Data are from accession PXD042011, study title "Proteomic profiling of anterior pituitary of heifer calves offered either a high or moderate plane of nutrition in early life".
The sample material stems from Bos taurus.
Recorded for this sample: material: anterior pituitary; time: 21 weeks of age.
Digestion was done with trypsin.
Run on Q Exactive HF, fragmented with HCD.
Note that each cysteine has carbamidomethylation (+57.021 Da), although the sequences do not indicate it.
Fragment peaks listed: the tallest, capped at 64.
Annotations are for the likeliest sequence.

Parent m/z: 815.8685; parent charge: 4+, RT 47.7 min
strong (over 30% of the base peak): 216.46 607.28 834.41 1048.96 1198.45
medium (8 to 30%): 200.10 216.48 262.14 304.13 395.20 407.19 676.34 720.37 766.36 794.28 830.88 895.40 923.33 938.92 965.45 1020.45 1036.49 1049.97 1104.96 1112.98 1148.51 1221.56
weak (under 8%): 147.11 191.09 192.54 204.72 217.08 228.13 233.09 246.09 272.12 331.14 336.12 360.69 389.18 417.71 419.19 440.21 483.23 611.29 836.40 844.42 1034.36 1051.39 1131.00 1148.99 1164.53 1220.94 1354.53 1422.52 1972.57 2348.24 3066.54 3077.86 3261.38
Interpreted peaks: 834.41 b8; 1048.96 y19++; 607.28 b6; 938.92 y17++; 720.37 b7; 1036.49 b10; 965.45 b9; 676.34 y6; 1112.98 y20++; 1221.56 b12; 766.36 y14++; 395.20 b4; 1020.45 y18++; 895.40 y16++; 1148.51 y21++; 830.88 y15++; 200.10 internal AQ; 360.69 b7++; 228.13 internal LN; 331.14 internal MAQ; 483.23 b9++; 1164.53 b11; 844.42 y8; 246.09 internal NM; 440.21 internal PDLN; 417.71 b8++; 217.08 internal SE; 611.29 b12++
Proposed sequence: HGLSPDLNMAQGYSEESEEERGPAPGPSYR 0.90
Elemental formula: C137H206N40O51S; Monoisotopic mass: 3259.4476 Da; Bond coverage: 14 of 29; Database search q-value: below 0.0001; Source protein: Secretogranin-1 (CHGB, P23389); Location: 362-391